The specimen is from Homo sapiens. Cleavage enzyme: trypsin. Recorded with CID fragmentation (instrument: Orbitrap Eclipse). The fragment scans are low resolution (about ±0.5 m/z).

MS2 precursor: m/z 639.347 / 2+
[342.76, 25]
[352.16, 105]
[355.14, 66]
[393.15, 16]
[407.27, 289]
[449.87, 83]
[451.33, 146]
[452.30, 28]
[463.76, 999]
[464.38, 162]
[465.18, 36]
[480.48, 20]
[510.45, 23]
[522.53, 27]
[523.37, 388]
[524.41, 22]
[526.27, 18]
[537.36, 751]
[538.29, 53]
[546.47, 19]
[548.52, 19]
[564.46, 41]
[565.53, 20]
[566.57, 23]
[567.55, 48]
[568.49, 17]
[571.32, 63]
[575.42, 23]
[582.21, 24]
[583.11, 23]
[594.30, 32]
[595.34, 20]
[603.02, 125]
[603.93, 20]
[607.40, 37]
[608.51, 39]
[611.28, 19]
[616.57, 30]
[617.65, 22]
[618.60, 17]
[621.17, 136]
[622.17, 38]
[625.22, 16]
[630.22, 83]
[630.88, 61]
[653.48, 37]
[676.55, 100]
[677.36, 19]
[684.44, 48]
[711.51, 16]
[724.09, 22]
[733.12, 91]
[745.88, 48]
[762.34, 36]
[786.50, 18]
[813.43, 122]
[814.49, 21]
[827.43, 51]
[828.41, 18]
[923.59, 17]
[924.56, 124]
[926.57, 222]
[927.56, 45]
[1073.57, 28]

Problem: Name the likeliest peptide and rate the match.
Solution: (tmtpro)-EHLELFW
Probability correct: 95%

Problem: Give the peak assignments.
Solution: y2 at 352.16; y4 at 594.30; b2 at 571.32; b3 at 684.44; b4 at 813.43; b4 2+ at 407.27; b5 at 926.57; b5 2+ at 463.76; b6 at 1073.57; b6 2+ at 537.36; p-H2O 2+ at 630.22; b4 13C at 814.49; b5 13C at 927.56

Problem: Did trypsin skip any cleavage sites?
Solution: None were missed.

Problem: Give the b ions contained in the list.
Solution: b2, b3, b4, b5 and b6.

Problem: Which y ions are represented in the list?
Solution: y2 and y4.